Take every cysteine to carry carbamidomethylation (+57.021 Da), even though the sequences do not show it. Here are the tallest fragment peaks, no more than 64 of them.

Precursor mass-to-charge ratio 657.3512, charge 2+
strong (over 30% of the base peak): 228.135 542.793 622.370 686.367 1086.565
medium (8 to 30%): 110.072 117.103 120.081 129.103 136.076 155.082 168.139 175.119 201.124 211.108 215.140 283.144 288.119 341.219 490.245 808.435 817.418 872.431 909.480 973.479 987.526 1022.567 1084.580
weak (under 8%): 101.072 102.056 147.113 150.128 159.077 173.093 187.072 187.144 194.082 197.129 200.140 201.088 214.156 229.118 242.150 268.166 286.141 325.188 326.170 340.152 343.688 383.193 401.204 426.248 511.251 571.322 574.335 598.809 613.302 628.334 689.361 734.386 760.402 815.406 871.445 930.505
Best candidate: VQLTGEPVPM[+15.9949]AR
Confidence: 99%
Modifications: oxidation on M10
Chemical formula: C56H96N16O18S
Intensity explained: 64%
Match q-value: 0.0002
Species: Homo sapiens
Precursor neutral mass: 1312.688 Da
Order taken from the database: V1-Q2, P7-V8, P9-A11
Explained peaks: immonium Q at 101.072, immonium E at 102.056, int. TG at 159.077, y1 at 175.119, int. GE at 187.072, int. LT-CO at 187.144, int. PV at 197.129, a2 at 200.140, b2-NH3 at 211.108, int. QL-CO at 214.156, int. LT at 215.140, b2 at 228.135, int. QL at 242.150, int. TGE at 288.119, int. EPV at 326.170, b3 at 341.219, y6 2+ at 343.688, int. GEPV at 383.193, int. LTGE at 401.204, y4-CH4SO at 426.248, y4 at 490.245, y11-H2O 2+ at 598.809, y6-CH4SO at 622.370, b6 at 628.334, y6 at 686.367, y8-CH4SO at 808.435, y7 at 815.406, y8 at 872.431, y9-CH4SO at 909.480, y9 at 973.479, y10-CH4SO at 1022.567, y10 at 1086.565

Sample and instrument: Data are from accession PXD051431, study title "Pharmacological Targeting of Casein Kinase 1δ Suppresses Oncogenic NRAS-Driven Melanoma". The sample was prepared from Homo sapiens. Sample conditions: strain: SK-MEL-103; material: cells; treatment: bait: FLAG-S-NRAS Q61R; extract: tandem affinity purification (anti-FLAG then S-protein). Digestion enzyme: trypsin. Measured on Q Exactive (HCD).